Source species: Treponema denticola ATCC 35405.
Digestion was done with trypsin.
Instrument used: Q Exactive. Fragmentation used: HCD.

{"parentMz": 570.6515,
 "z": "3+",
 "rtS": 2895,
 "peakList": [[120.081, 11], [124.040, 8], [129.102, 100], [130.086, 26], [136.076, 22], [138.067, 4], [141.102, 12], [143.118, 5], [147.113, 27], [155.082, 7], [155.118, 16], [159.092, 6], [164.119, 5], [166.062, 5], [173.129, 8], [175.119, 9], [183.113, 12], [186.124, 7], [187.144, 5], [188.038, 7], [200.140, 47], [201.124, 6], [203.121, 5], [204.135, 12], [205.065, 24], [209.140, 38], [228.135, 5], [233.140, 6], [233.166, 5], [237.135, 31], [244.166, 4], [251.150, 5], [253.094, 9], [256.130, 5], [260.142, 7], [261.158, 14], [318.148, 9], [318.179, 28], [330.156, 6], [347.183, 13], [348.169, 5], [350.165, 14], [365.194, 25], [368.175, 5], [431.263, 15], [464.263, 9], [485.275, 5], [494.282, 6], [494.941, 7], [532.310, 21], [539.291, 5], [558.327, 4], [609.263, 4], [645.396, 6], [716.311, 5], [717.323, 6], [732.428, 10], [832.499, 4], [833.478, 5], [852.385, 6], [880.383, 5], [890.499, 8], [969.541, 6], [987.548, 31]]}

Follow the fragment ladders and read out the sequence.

At charge 3+, a precursor m/z of 570.6515 gives a neutral mass of 1708.933 Da.

y ladder as read from the C-terminus, with water plus a proton (19.018) as the base:
y1 147.113: +128.095 = K
y2 204.135: +57.022 = G
y3 261.158: +57.023 = G
y4 318.179: +57.021 = G
y5 431.263: +113.084 = L/I
y6 532.310: +101.047 = T
y7 645.396: +113.086 = L/I
y8 732.428: +87.032 = S
y9 833.478: +101.050 = T
y10 890.499: +57.021 = G
y11 987.548: +97.049 = P
The last y ion falls 722.39 short of MH+, which corresponds to a gap that this step does not resolve

b series, read from the N-terminus, starting from a proton (1.007):
b2 228.135: +227.128 = a mass that would fit A + R, or L/I + N, or Q + V
b3 365.194: +137.059 = H
b4 464.263: +99.069 = V

From b 464.263, y 987.548 and the neutral mass: 259.14 = a mass that would fit K + M

The steps fix (227.128 Da)HV(259.14 Da)PGTSLTLGGGK, where a mass stands for residues that they leave open. Any L could be I.

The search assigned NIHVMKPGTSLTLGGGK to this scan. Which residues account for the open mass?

The gap of 227.128 is NI, calculated 227.127.
The gap of 259.14 is MK, calculated 259.135.
Calculated mass 1708.929 Da; observed 1708.933 Da.

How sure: very strong
Fragment matches: 129.10 -> y1-H2O | 130.09 -> y1-NH3 | 147.11 -> y1 | 155.08 -> internal PG | 173.13 -> internal SL-CO | 183.11 -> internal SL-H2O | 186.12 -> y2-H2O | 200.14 -> a2 | 201.12 -> internal SL | 204.14 -> y2 | 209.14 -> internal HV-CO | 228.14 -> b2 | 237.14 -> internal HV | 251.15 -> internal IH | 256.13 -> internal PGT | 260.14 -> internal MK | 261.16 -> y3 | 318.18 -> y4 | 347.18 -> b3-H2O | 348.17 -> b3-NH3 | 365.19 -> b3 | 368.18 -> internal HVM | 431.26 -> y5 | 464.26 -> b4 | 485.28 -> y11-H2O(2+) | 494.28 -> y11(2+) | 494.94 -> y15(3+) | 532.31 -> y6 | 558.33 -> y12(2+) | 645.40 -> y7 | 732.43 -> y8 | 833.48 -> y9 | 890.50 -> y10 | 969.54 -> y11-H2O | 987.55 -> y11